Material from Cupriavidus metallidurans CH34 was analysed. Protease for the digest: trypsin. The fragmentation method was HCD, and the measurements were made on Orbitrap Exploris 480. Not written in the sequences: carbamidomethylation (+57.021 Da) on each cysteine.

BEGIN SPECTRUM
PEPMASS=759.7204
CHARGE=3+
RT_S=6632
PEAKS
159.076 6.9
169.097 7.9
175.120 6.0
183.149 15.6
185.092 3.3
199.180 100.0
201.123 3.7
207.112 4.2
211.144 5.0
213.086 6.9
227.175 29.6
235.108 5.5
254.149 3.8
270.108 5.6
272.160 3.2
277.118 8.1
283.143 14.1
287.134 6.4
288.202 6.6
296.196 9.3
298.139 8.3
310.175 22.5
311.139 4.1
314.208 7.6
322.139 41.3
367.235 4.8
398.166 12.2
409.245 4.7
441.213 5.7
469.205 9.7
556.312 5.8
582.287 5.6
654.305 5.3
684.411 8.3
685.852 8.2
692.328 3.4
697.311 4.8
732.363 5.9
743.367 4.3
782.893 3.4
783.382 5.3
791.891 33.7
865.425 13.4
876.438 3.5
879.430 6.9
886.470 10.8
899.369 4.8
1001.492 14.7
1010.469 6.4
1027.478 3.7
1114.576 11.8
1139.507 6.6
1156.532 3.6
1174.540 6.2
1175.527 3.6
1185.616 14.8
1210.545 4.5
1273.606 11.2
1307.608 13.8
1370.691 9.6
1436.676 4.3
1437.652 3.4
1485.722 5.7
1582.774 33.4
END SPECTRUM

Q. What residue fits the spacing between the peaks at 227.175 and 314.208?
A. Measured gap 87.033 versus residue mass 87.032: a match to serine (S).

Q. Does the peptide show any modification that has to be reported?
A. Yes. Modification entry: deamidation on N8.

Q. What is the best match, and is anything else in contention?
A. LISAYFPN(deam)GQALDSDKFVYK
Conf.: 99%

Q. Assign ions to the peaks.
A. y2 at 310.175, y3 at 409.245, y4 at 556.312, y5 at 684.411, y7 at 886.470, y8 at 1001.492, y9 at 1114.576, y10 at 1185.616, y12 at 1370.691, y12^2 at 685.852, y13 at 1485.722, y13^2 at 743.367, y14 at 1582.774, y14^2 at 791.891, y15^2 at 865.425, b2 at 227.175, b3 at 314.208, y14-H2O^2 at 782.893, y14-NH3^2 at 783.382, b3-H2O at 296.196, b4-H2O at 367.235, a2 at 199.180, internal SA at 159.076, internal PN(deam)-CO at 185.092, internal IS at 201.123, internal AY-CO at 207.112, internal PN(deam) at 213.086, internal AY at 235.108, internal ISA-H2O at 254.149, internal PN(deam)G at 270.108, internal ISA at 272.160, internal YF-CO at 283.143, internal YF at 311.139, internal SAY at 322.139, internal PN(deam)GQ at 398.166, internal SAYF at 469.205, internal PN(deam)GQAL at 582.287

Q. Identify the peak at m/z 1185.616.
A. The signal at m/z 1185.616 is annotated y10: the last 10 residues (ALDSDKFVYK), charge 1+.

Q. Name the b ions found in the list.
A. b2 and b3.

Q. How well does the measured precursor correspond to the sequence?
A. Against the calculated m/z of 759.7194, the error is +1.3 ppm.